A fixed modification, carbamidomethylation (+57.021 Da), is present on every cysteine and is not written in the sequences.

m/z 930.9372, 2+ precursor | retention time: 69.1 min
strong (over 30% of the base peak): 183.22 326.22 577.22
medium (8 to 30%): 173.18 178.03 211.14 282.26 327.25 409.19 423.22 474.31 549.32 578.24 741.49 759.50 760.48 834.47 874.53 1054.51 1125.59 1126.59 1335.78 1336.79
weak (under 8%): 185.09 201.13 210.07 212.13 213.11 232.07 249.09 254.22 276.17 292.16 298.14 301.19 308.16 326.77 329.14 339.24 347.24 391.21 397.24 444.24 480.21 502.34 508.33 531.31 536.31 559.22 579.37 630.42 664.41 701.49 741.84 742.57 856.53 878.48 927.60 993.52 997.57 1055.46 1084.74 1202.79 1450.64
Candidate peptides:
* SIPLDPIAGYKEPACDD (0.99)
PTMs: only the fixed ones; Molecular formula: C81H125N19O29S; Calculated monoisotopic mass: 1859.8611 Da; Error: -0.7 ppm; Intensity explained: 39%; Bonds covered: 11 of 16; Precursor neutral mass: 1859.860 Da; Specificity: one end was not made by the enzyme; Residues whose order the peaks leave open: S1-I2, P3-L4, P6-I7, K11-E12
Peak annotations:
249.09 → y2
409.19 → y3
480.21 → y4
577.22 → y5
834.47 → y7
997.57 → y8
1054.51 → y9
1125.59 → y10
1335.78 → y12
1450.64 → y13
201.13 → b2
391.21 → y3-H2O
559.22 → y5-H2O
183.22 → b2-H2O
508.33 → b5-H2O
173.18 → a2
578.24 → y5 isotope
1055.46 → y9 isotope
1126.59 → y10 isotope
1336.79 → y12 isotope

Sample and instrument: Protein digestion was performed with trypsin. Fragmentation by HCD. Fragment masses are of low resolution, good to about 0.5 m/z.